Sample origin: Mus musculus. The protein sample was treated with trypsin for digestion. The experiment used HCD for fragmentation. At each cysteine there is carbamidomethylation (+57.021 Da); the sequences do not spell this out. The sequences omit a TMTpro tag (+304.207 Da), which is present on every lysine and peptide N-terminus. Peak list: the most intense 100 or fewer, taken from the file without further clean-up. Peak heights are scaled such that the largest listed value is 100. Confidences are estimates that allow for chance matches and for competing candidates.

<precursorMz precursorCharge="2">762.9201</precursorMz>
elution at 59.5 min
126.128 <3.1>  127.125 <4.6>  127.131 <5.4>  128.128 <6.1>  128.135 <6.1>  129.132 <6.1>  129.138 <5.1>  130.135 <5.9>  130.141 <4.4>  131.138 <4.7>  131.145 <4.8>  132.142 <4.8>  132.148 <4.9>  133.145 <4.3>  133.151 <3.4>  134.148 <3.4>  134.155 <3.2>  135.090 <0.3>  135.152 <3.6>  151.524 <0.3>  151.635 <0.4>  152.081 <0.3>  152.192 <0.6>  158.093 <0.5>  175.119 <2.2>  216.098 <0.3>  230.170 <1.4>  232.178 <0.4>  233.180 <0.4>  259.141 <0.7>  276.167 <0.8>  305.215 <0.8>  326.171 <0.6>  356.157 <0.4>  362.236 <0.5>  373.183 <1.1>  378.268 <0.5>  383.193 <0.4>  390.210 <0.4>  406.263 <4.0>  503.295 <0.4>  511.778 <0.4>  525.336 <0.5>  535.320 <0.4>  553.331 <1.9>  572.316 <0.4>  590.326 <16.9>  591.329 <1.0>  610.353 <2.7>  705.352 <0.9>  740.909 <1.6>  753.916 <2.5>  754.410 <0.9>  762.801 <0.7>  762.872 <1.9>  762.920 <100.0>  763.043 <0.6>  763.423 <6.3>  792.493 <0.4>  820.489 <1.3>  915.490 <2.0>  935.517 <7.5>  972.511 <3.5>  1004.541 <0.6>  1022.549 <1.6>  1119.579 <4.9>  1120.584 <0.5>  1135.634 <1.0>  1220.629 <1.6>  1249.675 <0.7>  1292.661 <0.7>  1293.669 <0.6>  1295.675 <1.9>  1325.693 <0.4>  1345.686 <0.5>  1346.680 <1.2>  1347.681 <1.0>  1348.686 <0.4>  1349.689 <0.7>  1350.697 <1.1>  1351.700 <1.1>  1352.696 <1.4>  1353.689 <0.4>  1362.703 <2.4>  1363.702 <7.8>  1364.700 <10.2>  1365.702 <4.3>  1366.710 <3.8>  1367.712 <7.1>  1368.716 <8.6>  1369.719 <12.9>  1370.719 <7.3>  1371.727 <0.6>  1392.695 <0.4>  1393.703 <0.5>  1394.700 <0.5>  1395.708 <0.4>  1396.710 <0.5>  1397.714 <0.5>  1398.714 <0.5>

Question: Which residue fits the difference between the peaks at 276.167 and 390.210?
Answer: The spacing comes out at 114.043. That corresponds to asparagine (N), residue mass 114.043.

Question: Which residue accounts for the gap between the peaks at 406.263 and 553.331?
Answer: The residue mass of phenylalanine (F) is 147.068, which matches the gap of 147.068.

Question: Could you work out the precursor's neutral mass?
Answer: 1523.826 Da, found by subtracting 1.00728 from the m/z and multiplying the difference by 2.

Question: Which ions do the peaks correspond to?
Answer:
126.128 reporter
127.125 reporter
127.131 reporter
128.128 reporter
128.135 reporter
129.132 reporter
129.138 reporter
130.135 reporter
130.141 reporter
131.138 reporter
131.145 reporter
132.142 reporter
132.148 reporter
133.145 reporter
133.151 reporter
134.148 reporter
134.155 reporter
135.152 reporter
158.093 y1-NH3
175.119 y1
216.098 int NT
259.141 y2-NH3
276.167 y2
305.215 whole tag
326.171 int PLD
373.183 y3-NH3
378.268 a1
383.193 int GPLD
390.210 y3
406.263 b1
503.295 y4
525.336 a2
535.320 b2-H2O
553.331 b2
572.316 y5-H2O
590.326 y5
591.329 y5 isotope
610.353 b3
705.352 y6
753.916 precursor-H2O^2
762.920 precursor^2
763.423 precursor^2 isotope
792.493 a5
820.489 b5
915.490 y8
935.517 b6
972.511 y9
1004.541 b7-H2O
1022.549 b7
1119.579 y10
1120.584 y10 isotope
1135.634 b8
1249.675 b9

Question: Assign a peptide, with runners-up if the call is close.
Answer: TFGPLDSLNTR - firm, 99%

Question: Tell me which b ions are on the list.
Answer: b1, b2, b3, b5, b6, b7, b8 and b9.

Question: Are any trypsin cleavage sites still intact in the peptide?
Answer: Missed cleavages: none.

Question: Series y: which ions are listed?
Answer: y1, y2, y3, y4, y5, y6, y8, y9 and y10.

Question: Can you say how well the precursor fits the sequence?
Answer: Error in ppm: -0.8 (calculated m/z 762.9207).